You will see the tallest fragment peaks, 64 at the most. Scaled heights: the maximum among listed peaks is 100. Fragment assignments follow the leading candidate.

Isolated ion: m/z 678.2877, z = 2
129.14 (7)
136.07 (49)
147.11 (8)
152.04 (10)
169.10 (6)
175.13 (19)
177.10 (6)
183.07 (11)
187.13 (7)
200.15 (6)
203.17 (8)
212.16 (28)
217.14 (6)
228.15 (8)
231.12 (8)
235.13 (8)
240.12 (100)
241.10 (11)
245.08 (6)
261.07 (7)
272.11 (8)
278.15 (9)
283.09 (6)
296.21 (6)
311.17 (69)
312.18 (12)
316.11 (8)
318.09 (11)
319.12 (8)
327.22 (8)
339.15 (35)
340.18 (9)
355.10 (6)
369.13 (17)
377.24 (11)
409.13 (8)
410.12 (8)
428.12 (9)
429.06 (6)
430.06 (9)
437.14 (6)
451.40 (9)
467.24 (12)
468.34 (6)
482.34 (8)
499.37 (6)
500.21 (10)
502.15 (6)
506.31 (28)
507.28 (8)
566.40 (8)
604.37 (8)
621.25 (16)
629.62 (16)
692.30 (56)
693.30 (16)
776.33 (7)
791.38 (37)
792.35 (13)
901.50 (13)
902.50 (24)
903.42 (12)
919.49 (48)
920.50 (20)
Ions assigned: 175.13 -> y1, 183.07 -> b2-H3PO4, 240.12 -> b3-H3PO4, 261.07 -> y2-NH3, 278.15 -> y2, 339.15 -> b4-H3PO4, 377.24 -> y3, 409.13 -> a4, 437.14 -> b4, 451.40 -> y8-H2O^2, 467.24 -> b5-H3PO4, 506.31 -> y4, 507.28 -> y4 iso1, 566.40 -> b6-H3PO4, 621.25 -> y5, 629.62 -> parent-H3PO4^2, 692.30 -> y6, 693.30 -> y6 iso1, 791.38 -> y7, 792.35 -> y7 iso1, 919.49 -> y8, 920.50 -> y8 iso1
Top hit: (ac)-AS(ph)GVQVADEVCR (prob. 0.99)
Modified residues: acetylation on the N-terminus and phosphorylation on S2
Elemental formula: C51H87N16O23PS
Monoisotopic mass: 1354.5588 Da
Order not shown by the fragments: A1-V4

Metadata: The sample originates from Mus musculus. The peptides were measured on Orbitrap Fusion Lumos. Fragment masses are of low resolution, good to about 0.5 m/z.